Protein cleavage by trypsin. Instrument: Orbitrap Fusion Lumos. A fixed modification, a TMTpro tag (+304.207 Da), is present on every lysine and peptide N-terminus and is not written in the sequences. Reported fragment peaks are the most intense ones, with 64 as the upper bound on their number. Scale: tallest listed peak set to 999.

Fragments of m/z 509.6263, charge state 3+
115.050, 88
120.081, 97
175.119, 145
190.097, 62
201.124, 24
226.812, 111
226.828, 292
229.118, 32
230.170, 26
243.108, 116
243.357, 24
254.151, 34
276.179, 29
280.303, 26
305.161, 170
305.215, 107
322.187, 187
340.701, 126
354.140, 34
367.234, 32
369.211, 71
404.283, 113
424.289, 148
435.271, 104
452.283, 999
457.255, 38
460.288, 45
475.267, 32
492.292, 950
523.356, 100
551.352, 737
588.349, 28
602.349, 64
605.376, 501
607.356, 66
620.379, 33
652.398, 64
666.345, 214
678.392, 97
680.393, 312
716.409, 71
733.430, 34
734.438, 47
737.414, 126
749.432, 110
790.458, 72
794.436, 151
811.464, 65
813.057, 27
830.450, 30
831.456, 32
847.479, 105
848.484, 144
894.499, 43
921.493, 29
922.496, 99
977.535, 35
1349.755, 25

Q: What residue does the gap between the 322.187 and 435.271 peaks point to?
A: The gap comes to 113.084. The residue that fits is leucine or isoleucine (L/I), residue mass 113.084.

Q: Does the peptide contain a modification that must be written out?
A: No reportable modification.

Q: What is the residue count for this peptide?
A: Number of residues: 11.

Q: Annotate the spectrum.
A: y1 at 175.12, y2 at 322.19, y3 at 435.27, y4 at 492.29, y5 at 605.38, y6 at 733.43, y7 at 790.46, y8 at 847.48, b1 at 452.28, b2 at 551.35, b3 at 680.39, b4 at 737.41, b5 at 794.44, b6 at 922.50, y2-NH3 at 305.16, y4-NH3 at 475.27, y5-NH3 at 588.35, y6-NH3 at 716.41, y8-NH3 at 830.45, a1 at 424.29, a2 at 523.36, a3 at 652.40, a6 at 894.50, internal GG at 115.05, internal VE-CO at 201.12, internal VE at 229.12, internal GGQ at 243.11, Imm-F at 120.08, whole tag at 305.22, y8-NH3 isotope at 831.46

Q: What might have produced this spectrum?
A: FVEGGQLGIFR (99%)
Likely also present: VM[+15.9949]DLAAFTLAR [z=3] - y4 at 460.29, y5 at 607.36, b3 at 666.35, y6 at 678.39, y7 at 749.43, y9 at 977.54